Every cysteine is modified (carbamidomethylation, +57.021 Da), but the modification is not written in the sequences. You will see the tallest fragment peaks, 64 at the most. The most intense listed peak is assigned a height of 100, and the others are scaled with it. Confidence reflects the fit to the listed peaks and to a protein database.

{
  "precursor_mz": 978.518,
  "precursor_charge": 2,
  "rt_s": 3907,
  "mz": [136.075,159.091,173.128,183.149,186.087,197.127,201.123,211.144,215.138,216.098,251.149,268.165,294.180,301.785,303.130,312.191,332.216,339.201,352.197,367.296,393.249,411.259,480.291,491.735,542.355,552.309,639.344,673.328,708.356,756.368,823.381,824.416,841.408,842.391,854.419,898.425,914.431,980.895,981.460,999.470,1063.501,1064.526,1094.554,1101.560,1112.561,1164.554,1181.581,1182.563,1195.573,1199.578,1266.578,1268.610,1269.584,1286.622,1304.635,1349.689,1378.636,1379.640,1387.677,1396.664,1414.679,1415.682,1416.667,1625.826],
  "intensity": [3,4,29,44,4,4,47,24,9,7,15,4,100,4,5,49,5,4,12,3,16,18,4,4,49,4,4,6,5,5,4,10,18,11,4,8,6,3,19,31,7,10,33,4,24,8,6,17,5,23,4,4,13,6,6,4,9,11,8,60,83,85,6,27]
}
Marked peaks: 173.128 [int. LS-CO], 183.149 [int. PI-CO], 197.127 [int. TL-H2O], 201.123 [int. LS], 211.144 [int. PI], 215.138 [int. TL], 216.098 [int. SQ], 251.149 [b2], 294.180 [int. PIT-H2O], 303.130 [int. SSQ], 312.191 [int. PIT], 332.216 [y3], 339.201 [int. QPI], 352.197 [b3], 411.259 [int. PITV], 542.355 [y5], 552.309 [b5], 639.344 [b6], 756.368 [b15(2+)], 841.408 [b8], 854.419 [b17-H2O(2+)], 898.425 [b9], 981.460 [b10-H2O], 999.470 [b10], 1094.554 [b11-H2O], 1112.561 [b11], 1181.581 [b12-H2O], 1199.578 [b12], 1268.610 [b13-H2O], 1286.622 [b13], 1387.677 [y14-NH3], 1396.664 [b14-H2O], 1414.679 [b14], 1415.682 [b14 iso1]
Leading candidate: IHTLSSSDGTLSSQPITVL
Match probability: 0.99
Modified residues: none
Monoisotopic mass: 1955.0211 Da
Matched intensity: 79%
Cleavages seen: 13 of 18
Taxon: Sordaria macrospora
Neutral mass: 1955.021 Da
Peptide ends: one end was not made by the enzyme
Order taken from the database: I1-H2, L4-S5, S7-D8, T17-L19

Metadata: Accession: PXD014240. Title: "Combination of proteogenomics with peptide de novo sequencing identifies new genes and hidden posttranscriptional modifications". Source species: Sordaria macrospora. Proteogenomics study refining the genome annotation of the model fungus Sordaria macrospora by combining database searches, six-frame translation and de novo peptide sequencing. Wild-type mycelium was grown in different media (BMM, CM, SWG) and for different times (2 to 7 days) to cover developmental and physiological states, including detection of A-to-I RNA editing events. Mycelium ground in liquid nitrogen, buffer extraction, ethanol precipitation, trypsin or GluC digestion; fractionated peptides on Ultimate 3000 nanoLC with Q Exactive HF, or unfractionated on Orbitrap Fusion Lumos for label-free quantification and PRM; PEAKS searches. Recorded for this sample: strain: R19027 (wild type); genotype: wild type; genome: PRJNA391581; material: mycelium; time: 7 days; medium: BMM liquid medium; method: trypsin digestion, pH 8. Protein cleavage by trypsin.